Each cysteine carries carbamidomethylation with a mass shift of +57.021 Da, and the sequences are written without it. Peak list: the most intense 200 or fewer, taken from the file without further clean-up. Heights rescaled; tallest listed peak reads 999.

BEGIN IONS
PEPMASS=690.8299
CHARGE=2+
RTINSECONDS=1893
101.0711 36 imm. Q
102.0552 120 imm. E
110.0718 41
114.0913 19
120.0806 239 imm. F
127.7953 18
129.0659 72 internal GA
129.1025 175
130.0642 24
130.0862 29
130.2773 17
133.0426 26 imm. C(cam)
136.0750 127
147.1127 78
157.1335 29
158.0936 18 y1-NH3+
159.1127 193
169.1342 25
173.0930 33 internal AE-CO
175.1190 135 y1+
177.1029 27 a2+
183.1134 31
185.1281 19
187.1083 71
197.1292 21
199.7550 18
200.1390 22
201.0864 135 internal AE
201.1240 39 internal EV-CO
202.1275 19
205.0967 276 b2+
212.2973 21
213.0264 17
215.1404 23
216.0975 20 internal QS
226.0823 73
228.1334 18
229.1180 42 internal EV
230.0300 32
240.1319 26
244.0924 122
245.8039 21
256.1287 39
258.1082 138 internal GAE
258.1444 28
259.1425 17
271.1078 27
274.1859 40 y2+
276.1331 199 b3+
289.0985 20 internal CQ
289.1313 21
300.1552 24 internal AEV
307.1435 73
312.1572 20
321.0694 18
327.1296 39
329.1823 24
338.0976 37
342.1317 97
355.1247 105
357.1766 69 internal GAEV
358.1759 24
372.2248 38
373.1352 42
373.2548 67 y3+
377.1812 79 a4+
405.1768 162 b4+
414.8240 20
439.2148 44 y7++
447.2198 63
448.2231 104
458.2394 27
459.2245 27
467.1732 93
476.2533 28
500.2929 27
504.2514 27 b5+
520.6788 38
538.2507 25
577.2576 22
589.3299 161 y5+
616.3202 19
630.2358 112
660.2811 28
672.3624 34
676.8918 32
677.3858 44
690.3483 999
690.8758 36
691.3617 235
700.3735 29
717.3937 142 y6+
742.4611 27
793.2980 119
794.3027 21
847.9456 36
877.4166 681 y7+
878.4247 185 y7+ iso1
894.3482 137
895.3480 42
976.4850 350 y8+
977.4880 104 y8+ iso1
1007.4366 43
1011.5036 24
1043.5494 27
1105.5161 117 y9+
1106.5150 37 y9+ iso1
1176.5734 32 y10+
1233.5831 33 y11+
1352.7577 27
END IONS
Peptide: FGAEVCQSEVVR
Reliability: very strong, 99%
Modifications: only the fixed ones
Matched intensity: 46%
Bond coverage: 10 of 11
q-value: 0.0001
Protein's organism: Toxoplasma gondii
Precursor neutral mass: 1379.645 Da

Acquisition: This sample is of Toxoplasma gondii GT1 origin. Proteins were cut into peptides with trypsin. MS instrument: Q Exactive Plus.